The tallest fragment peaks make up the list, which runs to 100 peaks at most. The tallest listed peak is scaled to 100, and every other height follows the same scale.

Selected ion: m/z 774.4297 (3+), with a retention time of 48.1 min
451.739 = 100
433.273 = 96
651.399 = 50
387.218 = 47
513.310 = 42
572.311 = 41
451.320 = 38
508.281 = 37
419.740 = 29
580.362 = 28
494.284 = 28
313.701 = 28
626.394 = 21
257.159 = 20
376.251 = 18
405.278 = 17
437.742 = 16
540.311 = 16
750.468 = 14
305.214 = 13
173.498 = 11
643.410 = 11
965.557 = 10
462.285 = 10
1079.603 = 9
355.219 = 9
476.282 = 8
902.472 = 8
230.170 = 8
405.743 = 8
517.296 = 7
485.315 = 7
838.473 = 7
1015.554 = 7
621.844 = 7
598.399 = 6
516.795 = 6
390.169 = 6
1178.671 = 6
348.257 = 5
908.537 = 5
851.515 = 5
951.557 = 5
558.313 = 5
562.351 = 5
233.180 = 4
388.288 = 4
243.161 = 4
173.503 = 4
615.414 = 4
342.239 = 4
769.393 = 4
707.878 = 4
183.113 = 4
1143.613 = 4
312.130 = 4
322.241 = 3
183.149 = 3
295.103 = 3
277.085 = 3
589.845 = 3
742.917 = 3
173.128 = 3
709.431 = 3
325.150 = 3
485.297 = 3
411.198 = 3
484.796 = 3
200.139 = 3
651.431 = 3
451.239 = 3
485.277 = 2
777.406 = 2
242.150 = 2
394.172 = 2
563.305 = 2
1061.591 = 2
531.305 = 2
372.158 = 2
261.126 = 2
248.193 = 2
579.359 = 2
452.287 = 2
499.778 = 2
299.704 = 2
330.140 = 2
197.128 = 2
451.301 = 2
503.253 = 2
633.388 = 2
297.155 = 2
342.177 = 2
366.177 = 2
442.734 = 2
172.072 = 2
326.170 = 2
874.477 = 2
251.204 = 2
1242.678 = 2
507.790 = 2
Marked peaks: 451.320 = y1 +K[TMTpro], 580.362 = y2 +E, 651.399 = y3 +A, 750.468 = y4 +V, 851.515 = y5 +T, 908.537 = y6 +G, 965.557 = y7 +G, 1079.603 = y8 +N, 1178.671 = y9 +V, 376.251 = b1 +[TMTpro]-A, 513.310 = b2 +H, 257.159 = b2++, 626.394 = b3 +L, 313.701 = b3++, 387.218 = b4++ +M[Oxidation], 902.472 = b5 +E, 451.739 = b5++, 1015.554 = b6 +I, 508.281 = b6++, 1143.613 = b7 +Q, 572.311 = b7++, 1242.678 = b8 +V, 621.844 = b8++, 562.351 = y2-H2O, 633.388 = y3-H2O, 1061.591 = y8-H2O, 709.431 = b4-CH4SO, 838.473 = b5-CH4SO, 442.734 = b5-H2O++, 951.557 = b6-CH4SO, 563.305 = b7-H2O++, 777.406 = b12-H2O++, 348.257 = a1, 485.315 = a2, 598.399 = a3, 874.477 = a5, 172.072 = internal-NG, 242.150 = internal-IQ, 261.126 = internal-LM[Oxidation], 277.085 = internal-M[Oxidation]E, 330.140 = internal-NGGT, 342.177 = internal-QVN, 372.158 = internal-LM[Oxidation]E-H2O, 390.169 = internal-LM[Oxidation]E, 503.253 = internal-LM[Oxidation]EI, 305.214 = tag ion
Possible sequences:
#1 [TMTpro]-AHLM[Oxidation]EIQVNGGTVAEK[TMTpro]	99%
Modifications: a TMTpro tag on the N-terminus, oxidation on M4 and a TMTpro tag on K16 | Molecular formula: C88[13C]14H171N23[15N]4O31S | Theoretical neutral mass: 2320.2706 Da | Mass error: -1.4 ppm | Matched intensity: 62% | Backbone bonds with an ion: 15 of 15 | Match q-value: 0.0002 | Protein match: Large ribosomal subunit protein uL3 (Rpl3, P21531) | Protein positions: 178-193 | Precursor neutral mass: 2320.267 Da | Order taken from the database: none

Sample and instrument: The sample was prepared from Rattus norvegicus. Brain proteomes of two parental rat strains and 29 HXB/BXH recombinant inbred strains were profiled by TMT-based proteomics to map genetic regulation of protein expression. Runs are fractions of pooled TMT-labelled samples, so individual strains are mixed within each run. Protein cleavage by trypsin. Acquisition details: instrument Orbitrap Fusion, fragmentation HCD.